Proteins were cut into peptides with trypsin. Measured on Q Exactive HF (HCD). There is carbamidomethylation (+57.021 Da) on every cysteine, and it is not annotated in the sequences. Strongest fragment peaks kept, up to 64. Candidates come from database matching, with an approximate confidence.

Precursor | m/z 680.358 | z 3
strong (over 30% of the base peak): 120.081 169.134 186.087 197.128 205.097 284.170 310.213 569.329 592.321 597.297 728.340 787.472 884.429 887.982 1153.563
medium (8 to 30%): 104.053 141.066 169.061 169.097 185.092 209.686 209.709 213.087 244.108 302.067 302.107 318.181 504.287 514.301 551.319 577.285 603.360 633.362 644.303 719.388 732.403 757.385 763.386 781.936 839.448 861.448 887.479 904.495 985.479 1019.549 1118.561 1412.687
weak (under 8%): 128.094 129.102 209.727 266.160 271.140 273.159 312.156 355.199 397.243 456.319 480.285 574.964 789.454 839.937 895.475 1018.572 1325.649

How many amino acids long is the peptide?
It has 20 residues.

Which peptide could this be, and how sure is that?
FGLPVLSTAPATGVMPTDHK, probability 0.99

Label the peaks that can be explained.
M immonium 104.053
F immonium 120.081
y1-H2O 129.102
b2 205.097
y2-H2O 266.160
y2 284.170
LPV internal 310.213
b3 318.181
PVLS internal 397.243
b5 514.301
PVLSTA internal 569.329
y11++ 577.285
y5 597.297
y6 728.340
y15++ 763.386
y17++ 861.448
y8 884.429
y9 985.479
y11 1153.563
y13 1325.649
y14 1412.687

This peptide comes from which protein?
Pyruvate oxidase (BSQ49_08970, A0A3S6QQI6, Liquorilactobacillus hordei), residues 229 to 248.

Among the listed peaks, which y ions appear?
y2, y5, y6, y8, y9, y11, y13, y14, y15 and y17.